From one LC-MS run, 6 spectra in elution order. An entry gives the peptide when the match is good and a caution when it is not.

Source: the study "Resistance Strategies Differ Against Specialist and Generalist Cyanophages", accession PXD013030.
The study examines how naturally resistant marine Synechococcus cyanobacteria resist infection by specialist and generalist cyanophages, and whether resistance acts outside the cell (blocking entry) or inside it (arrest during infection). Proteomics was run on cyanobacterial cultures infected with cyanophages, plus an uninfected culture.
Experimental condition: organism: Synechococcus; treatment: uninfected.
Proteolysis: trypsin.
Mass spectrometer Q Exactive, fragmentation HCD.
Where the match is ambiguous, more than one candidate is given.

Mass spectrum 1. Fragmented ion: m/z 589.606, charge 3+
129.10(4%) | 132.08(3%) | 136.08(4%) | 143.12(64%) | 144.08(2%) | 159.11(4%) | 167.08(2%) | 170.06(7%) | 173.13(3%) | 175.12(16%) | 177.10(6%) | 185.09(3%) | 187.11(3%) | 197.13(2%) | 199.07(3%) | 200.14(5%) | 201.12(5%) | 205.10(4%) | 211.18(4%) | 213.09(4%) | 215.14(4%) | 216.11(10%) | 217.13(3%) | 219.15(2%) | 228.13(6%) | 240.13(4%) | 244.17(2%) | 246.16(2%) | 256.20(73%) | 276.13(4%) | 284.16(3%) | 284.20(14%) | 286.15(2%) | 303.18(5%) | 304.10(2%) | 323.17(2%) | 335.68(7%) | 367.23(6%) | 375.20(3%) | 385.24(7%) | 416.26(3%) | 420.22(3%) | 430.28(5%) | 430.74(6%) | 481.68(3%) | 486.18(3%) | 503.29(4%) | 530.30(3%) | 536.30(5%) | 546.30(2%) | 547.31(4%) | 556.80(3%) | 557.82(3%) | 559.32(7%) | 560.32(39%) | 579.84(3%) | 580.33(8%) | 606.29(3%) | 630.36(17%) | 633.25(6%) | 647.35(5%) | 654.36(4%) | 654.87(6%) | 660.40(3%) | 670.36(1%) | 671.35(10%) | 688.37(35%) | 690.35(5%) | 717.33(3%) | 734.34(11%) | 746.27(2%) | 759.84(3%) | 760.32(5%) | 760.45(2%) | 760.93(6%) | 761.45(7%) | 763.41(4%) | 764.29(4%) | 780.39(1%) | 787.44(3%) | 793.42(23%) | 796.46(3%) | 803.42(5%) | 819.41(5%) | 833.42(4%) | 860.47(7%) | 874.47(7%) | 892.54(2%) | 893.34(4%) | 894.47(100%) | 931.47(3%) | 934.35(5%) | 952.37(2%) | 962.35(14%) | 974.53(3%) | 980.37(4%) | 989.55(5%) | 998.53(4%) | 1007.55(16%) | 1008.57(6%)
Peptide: FPS(+27.99)ASDMESVQGSIQR (very low, 35%); alternatively FPSAS(+27.99)DMESVQGSIQR (very low, 35%); alternatively (+27.99)-FPSASDMESVQGSIQR (very low, 20%)
The peaks do not settle the modification site.
Peaks accounted for, taking the likeliest candidate:
- 175.12: y1
- 303.18: y2
- 416.26: y3
- 503.29: y4
- 560.32: y5
- 688.37: y6
- 787.44: y7
- 874.47: y8
- 633.25: b6
- 764.29: b7
- 893.34: b8
- 980.37: b9
- 286.15: y2-NH3
- 670.36: y6-H2O
- 671.35: y6-NH3
- 335.68: y6-H2O²⁺
- 962.35: b9-H2O
- 217.13: a2
- 952.37: a9
- 486.18: internal PS(+27.99)ASD

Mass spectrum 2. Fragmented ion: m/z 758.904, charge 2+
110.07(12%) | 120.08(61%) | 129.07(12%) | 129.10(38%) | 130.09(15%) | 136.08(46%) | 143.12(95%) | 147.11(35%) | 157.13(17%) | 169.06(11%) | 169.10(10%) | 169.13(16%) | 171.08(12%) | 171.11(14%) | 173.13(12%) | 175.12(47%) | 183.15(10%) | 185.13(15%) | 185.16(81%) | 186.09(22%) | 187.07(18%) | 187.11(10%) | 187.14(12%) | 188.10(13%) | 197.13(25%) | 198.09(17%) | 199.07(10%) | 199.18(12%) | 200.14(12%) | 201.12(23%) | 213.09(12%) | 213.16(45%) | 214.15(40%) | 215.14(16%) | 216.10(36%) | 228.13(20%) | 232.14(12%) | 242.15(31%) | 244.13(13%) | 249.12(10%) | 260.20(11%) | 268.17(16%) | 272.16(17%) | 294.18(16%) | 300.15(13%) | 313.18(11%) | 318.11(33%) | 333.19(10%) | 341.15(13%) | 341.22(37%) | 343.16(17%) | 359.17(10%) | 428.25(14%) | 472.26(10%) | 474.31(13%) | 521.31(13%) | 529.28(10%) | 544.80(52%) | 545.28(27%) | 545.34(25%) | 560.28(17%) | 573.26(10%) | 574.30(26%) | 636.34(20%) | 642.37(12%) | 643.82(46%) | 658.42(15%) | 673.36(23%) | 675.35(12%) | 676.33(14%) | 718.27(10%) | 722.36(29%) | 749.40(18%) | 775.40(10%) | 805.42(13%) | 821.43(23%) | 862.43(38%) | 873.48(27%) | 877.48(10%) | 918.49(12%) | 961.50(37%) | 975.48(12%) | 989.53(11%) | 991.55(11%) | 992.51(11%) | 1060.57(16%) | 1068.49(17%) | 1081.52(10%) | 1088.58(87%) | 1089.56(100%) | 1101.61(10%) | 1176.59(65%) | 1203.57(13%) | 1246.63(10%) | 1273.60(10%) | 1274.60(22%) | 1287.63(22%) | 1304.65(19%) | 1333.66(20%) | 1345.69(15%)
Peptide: LVQSPDQLN(+0.98)NLFK (fairly high, 90%); alternatively LVQSPDQLNN(+0.98)LFK (very low, 5%)
The peaks do not settle the modification site.
Calculated monoisotopic mass: 1515.7933 Da; Cleavages seen: 8 of 12
Peaks accounted for, taking the likeliest candidate:
- 147.11: y1
- 294.18: y2
- 636.34: y5
- 877.48: y7
- 992.51: y8
- 1089.56: y9
- 1176.59: y10
- 1304.65: y11
- 213.16: b2
- 341.22: b3
- 428.25: b4
- 129.10: y1-H2O
- 130.09: y1-NH3
- 975.48: y8-NH3
- 1287.63: y11-NH3
- 643.82: y11-H2O²⁺
- 185.16: a2
- 341.15: internal PDQ
- 343.16: internal LN(+0.98)N
- 120.08: imm. F

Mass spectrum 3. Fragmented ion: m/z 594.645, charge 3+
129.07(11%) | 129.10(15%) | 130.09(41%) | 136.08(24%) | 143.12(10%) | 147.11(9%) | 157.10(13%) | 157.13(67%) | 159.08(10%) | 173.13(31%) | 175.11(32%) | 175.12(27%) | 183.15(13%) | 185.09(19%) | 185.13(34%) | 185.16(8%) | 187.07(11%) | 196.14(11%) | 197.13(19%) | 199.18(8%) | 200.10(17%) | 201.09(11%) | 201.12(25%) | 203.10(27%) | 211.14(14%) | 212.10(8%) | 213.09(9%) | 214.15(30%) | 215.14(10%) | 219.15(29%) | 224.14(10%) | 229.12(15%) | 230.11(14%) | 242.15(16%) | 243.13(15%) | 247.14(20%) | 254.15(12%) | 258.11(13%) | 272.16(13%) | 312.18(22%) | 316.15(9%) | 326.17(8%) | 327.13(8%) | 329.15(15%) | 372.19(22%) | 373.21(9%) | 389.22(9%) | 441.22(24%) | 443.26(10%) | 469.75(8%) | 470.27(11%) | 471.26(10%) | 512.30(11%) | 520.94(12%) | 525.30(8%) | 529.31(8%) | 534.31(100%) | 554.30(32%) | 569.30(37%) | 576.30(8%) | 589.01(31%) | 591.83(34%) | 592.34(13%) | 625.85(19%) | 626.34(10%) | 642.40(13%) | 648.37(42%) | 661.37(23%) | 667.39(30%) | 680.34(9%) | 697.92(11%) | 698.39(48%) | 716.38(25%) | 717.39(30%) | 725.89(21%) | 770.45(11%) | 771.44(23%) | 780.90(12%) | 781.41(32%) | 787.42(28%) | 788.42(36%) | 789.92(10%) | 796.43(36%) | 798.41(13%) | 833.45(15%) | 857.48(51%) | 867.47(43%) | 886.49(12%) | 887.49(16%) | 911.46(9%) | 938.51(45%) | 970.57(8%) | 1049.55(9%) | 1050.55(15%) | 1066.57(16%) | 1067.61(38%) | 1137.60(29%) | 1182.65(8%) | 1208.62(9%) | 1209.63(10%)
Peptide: TTQEAIAQAAELLEHR at M+1 (high, 99%)
Calculated monoisotopic mass: 1779.9115 Da; Cleavages seen: 14 of 15
Peaks accounted for:
- 175.12: y1
- 312.18: y2
- 441.22: y3
- 554.30: y4
- 667.39: y5
- 796.43: y6
- 867.47: y7
- 938.51: y8
- 469.75: y8²⁺
- 1066.57: y9
- 1137.60: y10
- 569.30: y10²⁺
- 625.85: y11²⁺
- 661.37: y12²⁺
- 725.89: y13²⁺
- 789.92: y14²⁺
- 203.10: b2
- 1049.55: y9-NH3
- 780.90: y14-H2O²⁺
- 781.41: y14-NH3²⁺
- 185.09: b2-H2O
- 175.11: a2
- 329.15: internal QEA
- 1050.55: y9-NH3 iso1

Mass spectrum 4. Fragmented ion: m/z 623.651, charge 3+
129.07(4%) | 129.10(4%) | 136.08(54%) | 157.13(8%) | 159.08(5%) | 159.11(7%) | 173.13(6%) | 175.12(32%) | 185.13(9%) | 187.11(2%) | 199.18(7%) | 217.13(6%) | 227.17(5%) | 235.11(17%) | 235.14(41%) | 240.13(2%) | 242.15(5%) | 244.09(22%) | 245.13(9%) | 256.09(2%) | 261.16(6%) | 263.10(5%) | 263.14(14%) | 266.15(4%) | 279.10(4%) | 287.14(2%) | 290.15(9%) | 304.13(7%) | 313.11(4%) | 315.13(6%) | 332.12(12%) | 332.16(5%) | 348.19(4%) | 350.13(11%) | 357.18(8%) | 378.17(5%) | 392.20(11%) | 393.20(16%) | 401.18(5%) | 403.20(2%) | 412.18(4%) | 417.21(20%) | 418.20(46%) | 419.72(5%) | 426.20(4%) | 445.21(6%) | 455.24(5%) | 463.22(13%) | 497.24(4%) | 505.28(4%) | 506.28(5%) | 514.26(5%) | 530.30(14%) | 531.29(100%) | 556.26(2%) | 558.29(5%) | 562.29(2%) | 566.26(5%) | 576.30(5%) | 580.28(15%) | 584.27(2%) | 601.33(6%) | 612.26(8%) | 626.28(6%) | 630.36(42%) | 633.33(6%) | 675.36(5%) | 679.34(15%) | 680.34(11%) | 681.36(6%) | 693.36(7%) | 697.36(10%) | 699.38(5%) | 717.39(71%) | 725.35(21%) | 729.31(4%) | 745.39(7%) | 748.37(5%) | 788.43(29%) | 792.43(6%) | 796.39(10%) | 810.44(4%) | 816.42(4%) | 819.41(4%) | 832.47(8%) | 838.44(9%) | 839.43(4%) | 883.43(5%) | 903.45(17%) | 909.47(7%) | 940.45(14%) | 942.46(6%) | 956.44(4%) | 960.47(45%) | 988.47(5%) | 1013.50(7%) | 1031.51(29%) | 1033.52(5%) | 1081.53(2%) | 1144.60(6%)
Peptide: YVS(+27.99)YALLAGDASVLQDR (fairly high, 85%)
Calculated monoisotopic mass: 1867.9316 Da; Cleavages seen: 14 of 16
Peaks accounted for:
- 175.12: y1
- 290.15: y2
- 418.20: y3
- 531.29: y4
- 266.15: y4²⁺
- 630.36: y5
- 717.39: y6
- 788.43: y7
- 903.45: y8
- 960.47: y9
- 1031.51: y10
- 1144.60: y11
- 263.14: b2
- 378.17: b3
- 612.26: b5
- 725.35: b6
- 838.44: b7
- 909.47: b8
- 401.18: y3-NH3
- 514.26: y4-NH3
- 699.38: y6-H2O
- 942.46: y9-H2O
- 1013.50: y10-H2O
- 245.13: b2-H2O
- 235.14: a2
- 584.27: a5
- 697.36: a6
- 810.44: a7
- 129.07: internal AG
- 157.13: internal AL-CO
- 159.08: internal AS
- 159.11: internal SV-CO
- 185.13: internal AL
- 187.11: internal SV
- 199.18: internal LL-CO
- 227.17: internal LL
- 235.11: internal YA
- 242.15: internal LQ
- 244.09: internal QD
- 279.10: internal S(+27.99)Y
- 315.13: internal AGDA
- 332.12: internal S(+27.99)YA-H2O
- 348.19: internal YAL
- 350.13: internal S(+27.99)YA
- 357.18: internal LQD
- 463.22: internal S(+27.99)YAL
- 136.08: imm. Y

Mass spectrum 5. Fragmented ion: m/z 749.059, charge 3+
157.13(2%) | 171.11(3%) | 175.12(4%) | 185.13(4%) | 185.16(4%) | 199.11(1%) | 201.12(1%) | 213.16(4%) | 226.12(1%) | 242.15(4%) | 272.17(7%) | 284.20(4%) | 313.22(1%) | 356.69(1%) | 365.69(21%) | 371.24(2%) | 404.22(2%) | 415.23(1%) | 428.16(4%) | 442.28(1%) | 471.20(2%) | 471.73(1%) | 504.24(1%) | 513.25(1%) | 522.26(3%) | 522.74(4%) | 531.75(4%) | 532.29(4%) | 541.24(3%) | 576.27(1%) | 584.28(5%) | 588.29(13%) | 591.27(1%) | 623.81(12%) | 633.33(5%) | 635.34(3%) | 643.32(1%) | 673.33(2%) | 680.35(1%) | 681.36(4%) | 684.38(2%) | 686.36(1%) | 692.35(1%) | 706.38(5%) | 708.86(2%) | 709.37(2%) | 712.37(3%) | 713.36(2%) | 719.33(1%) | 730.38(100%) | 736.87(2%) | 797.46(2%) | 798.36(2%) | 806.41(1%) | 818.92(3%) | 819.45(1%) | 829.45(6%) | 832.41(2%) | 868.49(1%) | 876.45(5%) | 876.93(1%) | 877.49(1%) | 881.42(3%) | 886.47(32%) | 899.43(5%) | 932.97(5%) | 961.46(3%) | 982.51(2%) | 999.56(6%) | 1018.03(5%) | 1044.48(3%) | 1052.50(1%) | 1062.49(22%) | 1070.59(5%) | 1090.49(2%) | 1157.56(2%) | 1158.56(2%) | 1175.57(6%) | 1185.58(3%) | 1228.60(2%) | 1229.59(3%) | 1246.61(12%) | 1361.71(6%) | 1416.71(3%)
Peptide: C(+57.02)LN(-17.03)GLKETYIALGVPTQSAAR (medium, 70%)
Peaks accounted for:
- 175.12: y1
- 404.22: y4
- 532.29: y5
- 633.33: y6
- 730.38: y7
- 365.69: y7²⁺
- 829.45: y8
- 415.23: y8²⁺
- 886.47: y9
- 999.56: y10
- 1070.59: y11
- 428.16: b4
- 541.24: b5
- 899.43: b8
- 1062.49: b9
- 531.75: b9²⁺
- 1175.57: b10
- 588.29: b10²⁺
- 1246.61: b11
- 623.81: b11²⁺
- 680.35: b12²⁺
- 1416.71: b13
- 708.86: b13²⁺
- 712.37: y7-H2O
- 713.36: y7-NH3
- 356.69: y7-H2O²⁺
- 881.42: b8-H2O
- 1044.48: b9-H2O
- 522.74: b9-H2O²⁺
- 1157.56: b10-H2O
- 1228.60: b11-H2O
- 1229.59: b11-NH3
- 513.25: a5
- 157.13: internal IA-CO
- 171.11: internal GL
- 185.13: internal IA
- 199.11: internal PT
- 242.15: internal ALG
- 522.26: internal KETY
- 709.37: b13²⁺ iso1
- 1158.56: b10-H2O iso1

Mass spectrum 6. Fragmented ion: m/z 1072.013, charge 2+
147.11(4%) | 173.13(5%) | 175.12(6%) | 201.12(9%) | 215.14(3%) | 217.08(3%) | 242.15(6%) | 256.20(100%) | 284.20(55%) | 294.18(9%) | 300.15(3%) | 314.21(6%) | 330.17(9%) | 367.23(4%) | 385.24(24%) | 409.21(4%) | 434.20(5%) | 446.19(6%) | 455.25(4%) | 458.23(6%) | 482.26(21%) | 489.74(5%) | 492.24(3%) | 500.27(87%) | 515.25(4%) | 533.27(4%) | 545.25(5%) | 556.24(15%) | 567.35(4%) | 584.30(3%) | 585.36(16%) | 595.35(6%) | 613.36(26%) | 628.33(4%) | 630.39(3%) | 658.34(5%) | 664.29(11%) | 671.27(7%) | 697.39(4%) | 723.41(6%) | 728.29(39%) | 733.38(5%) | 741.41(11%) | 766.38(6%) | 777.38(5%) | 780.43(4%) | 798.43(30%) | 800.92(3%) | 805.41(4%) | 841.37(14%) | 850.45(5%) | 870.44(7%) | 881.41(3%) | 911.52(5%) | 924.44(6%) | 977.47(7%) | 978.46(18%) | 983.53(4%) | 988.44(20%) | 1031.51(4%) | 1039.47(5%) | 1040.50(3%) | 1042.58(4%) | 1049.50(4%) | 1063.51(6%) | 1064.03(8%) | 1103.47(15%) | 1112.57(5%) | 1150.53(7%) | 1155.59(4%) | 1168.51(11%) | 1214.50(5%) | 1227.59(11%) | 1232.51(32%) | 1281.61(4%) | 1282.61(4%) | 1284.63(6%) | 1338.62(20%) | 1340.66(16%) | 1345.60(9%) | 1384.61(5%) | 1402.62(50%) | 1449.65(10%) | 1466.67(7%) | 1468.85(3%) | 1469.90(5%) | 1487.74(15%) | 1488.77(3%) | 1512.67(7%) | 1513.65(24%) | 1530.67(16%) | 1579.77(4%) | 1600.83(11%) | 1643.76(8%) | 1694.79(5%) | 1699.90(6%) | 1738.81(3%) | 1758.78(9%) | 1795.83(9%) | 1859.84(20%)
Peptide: (+57.02)-ILTDIQGIEDFLGDM(+15.99)DFK (medium, 65%)
Peaks accounted for:
- 147.11: y1
- 294.18: y2
- 409.21: y3
- 556.24: y4
- 671.27: y5
- 728.29: y6
- 841.37: y7
- 988.44: y8
- 1103.47: y9
- 1232.51: y10
- 1345.60: y11
- 1402.62: y12
- 1530.67: y13
- 1643.76: y14
- 1758.78: y15
- 1859.84: y16
- 284.20: b2
- 385.24: b3
- 500.27: b4
- 613.36: b5
- 741.41: b6
- 798.43: b7
- 911.52: b8
- 1155.59: b10
- 492.24: y4-CH4SO
- 777.38: y7-CH4SO
- 924.44: y8-CH4SO
- 1039.47: y9-CH4SO
- 1168.51: y10-CH4SO
- 1214.50: y10-H2O
- 664.29: y11-H2O²⁺
- 1338.62: y12-CH4SO
- 1384.61: y12-H2O
- 1466.67: y13-CH4SO
- 1512.67: y13-H2O
- 1513.65: y13-NH3
- 1579.77: y14-CH4SO
- 1694.79: y15-CH4SO
- 1795.83: y16-CH4SO
- 367.23: b3-H2O
- 482.26: b4-H2O
- 595.35: b5-H2O
- 780.43: b7-H2O
- 1284.63: b11-H2O
- 256.20: a2
- 585.36: a5
- 215.14: internal LT
- 217.08: internal TD
- 242.15: internal IQ
- 300.15: internal GIE
- 330.17: internal LTD
- 458.23: internal TDIQ